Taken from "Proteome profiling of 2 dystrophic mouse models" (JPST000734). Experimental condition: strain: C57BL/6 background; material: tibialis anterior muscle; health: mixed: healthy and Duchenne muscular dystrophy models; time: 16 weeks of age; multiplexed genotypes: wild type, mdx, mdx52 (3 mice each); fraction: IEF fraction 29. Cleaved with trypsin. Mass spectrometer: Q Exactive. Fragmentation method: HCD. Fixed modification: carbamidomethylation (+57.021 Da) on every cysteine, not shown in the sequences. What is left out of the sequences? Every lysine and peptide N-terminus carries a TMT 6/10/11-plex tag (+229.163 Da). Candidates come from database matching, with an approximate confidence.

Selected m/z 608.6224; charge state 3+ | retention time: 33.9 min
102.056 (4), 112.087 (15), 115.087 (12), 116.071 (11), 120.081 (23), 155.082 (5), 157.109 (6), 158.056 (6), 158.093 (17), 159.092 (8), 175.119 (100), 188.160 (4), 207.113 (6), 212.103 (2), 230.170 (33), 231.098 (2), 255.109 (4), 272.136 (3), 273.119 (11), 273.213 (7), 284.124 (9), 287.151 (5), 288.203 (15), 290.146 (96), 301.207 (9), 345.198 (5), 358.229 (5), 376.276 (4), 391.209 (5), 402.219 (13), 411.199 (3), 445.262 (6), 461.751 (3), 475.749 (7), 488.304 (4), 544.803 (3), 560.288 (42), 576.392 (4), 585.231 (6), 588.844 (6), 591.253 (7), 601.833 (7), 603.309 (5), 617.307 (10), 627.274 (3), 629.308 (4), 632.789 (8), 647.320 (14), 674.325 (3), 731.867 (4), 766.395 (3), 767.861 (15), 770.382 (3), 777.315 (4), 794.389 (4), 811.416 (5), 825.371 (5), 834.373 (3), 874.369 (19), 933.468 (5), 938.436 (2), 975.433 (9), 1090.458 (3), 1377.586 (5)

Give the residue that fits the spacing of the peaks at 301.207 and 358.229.
Gap of 57.022 observed, consistent with residue mass 57.021 for glycine (G).

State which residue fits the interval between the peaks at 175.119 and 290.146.
Subtraction gives 115.027, which matches the residue mass of aspartate (D) (115.027).

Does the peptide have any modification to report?
Modifications to report: none.

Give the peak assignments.
imm E at 102.056, imm R-NH3 at 112.087, imm F at 120.081, PG internal at 155.082, y1-H2O at 157.109, y1-NH3 at 158.093, imm W at 159.092, y1 at 175.119, tag ion at 230.170, y2-H2O at 272.136, y2-NH3 at 273.119, a1 at 273.213, PGE internal at 284.124, y2 at 290.146, b1 at 301.207, b2 at 358.229, SFR internal at 391.209, b3 at 445.262, b7++ at 475.749, b4 at 560.288, PGEWD internal at 585.231, y4 at 591.253, b10++ at 617.307, b5-H2O at 629.308, y10++ at 632.789, b5 at 647.320, a6 at 766.395, b12++ at 767.861, y6 at 777.315, b6 at 794.389, b13++ at 825.371, y7 at 874.369, b7-NH3 at 933.468

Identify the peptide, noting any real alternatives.
AGSDSFRPGEWDDR (prob. 99%)

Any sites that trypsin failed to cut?
None were missed.

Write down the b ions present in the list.
b1, b2, b3, b4, b5, b6, b7, b10, b12 and b13.

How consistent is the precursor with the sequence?
Theoretical m/z 608.6219; mass error +0.9 ppm.